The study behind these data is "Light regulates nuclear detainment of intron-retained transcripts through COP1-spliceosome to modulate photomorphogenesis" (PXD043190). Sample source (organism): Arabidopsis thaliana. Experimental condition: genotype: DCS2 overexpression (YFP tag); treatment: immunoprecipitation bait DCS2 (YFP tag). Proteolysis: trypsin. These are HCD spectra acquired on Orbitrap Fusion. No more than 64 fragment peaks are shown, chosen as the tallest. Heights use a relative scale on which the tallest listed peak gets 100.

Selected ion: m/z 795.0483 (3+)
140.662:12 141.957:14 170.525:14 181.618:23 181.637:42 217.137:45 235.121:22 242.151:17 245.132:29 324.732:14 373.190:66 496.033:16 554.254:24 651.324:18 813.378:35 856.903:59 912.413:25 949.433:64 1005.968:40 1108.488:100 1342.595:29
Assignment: MLQLGQSPVSPHPIDNDSYER [90%]
Modifications: none
Elemental formula: C102H159N29O35S
Calculated monoisotopic mass: 2382.1274 Da
Precursor error: -1.8 ppm
Explained intensity: 75%
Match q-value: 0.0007
Neutral mass: 2382.123 Da
Specificity: one end was not made by the enzyme
Stretches of unproven order: M1-L2, G5-Q6, P8-S10, P11-H12, P13-D17, S18-R21
Annotation: 554.254 y4, 1108.488 y9, 1342.595 y11, 813.378 y14²⁺, 856.903 y15²⁺, 949.433 y17²⁺, 1005.968 y18²⁺, 245.132 b2, 373.190 b3, 912.413 y16-NH3²⁺, 217.137 a2, 242.151 int LQ